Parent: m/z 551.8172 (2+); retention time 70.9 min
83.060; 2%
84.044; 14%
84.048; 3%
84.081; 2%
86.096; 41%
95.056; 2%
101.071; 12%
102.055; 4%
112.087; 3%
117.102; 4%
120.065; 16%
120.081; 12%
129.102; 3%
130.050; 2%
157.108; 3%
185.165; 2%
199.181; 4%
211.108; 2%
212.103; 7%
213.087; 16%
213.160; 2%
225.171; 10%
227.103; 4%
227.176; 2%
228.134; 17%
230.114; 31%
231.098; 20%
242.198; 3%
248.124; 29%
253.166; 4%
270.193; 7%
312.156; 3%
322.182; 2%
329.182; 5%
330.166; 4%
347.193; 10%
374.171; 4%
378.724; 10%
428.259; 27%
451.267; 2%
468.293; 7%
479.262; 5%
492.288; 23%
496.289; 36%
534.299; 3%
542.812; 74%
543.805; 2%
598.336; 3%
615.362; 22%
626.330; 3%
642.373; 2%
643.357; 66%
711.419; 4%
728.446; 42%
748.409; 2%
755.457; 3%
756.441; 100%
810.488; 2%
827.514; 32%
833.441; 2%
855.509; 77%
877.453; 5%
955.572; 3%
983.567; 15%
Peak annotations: 120.065 y1 +T; 248.124 y2 +Q; 347.193 y3 +V; 833.441 y7; 270.193 b2 +RL; 496.289 b4 +PE; 643.357 b5 +F; 322.182 b5^2; 756.441 b6 +I; 378.724 b6^2; 855.509 b7 +V; 428.259 b7^2; 983.567 b8 +Q; 492.288 b8^2; 102.055 y1-H2O; 230.114 y2-H2O; 231.098 y2-NH3; 329.182 y3-H2O; 330.166 y3-NH3; 253.166 b2-NH3; 479.262 b4-NH3; 626.330 b5-NH3; 242.198 a2; 468.293 a4; 615.362 a5; 728.446 a6; 827.514 a7; 955.572 a8; 542.812 precursor-H2O^2; 185.165 internal-IV-CO; 213.160 internal-IV; 227.103 internal-PE; 228.134 internal-VQ; 374.171 internal-PEF; 84.044 E-H2O immonium; 86.096 L/I immonium; 101.071 Q immonium; 112.087 R-NH3 immonium; 120.081 F immonium
Sequence: RLPEFIVQT - almost certain
Modified residues: none
Elemental formula: C51H83N13O14
Monoisotopic mass: 1101.6182 Da
Backbone bonds with an ion: 6 of 8
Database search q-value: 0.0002
Order taken from the database: R1-L2, P3-E4

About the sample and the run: Derived from Homo sapiens. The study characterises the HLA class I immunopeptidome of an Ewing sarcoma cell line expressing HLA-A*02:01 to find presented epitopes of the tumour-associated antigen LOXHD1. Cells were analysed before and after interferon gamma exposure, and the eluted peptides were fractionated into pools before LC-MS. Conditions of this sample: run type: fraction series; strain: SK-N-MC expressing HLA-A*02:01; material: cells; health: Ewing sarcoma; treatment: interferon gamma; dose: 100 IU/mL; time: 24 h; extract: HLA class I peptides (bb7.2 immunoprecipitation); fraction: 3. No enzymatic digestion preceded the measurement of these peptides. Fragmentation by HCD; spectra measured on Orbitrap Fusion.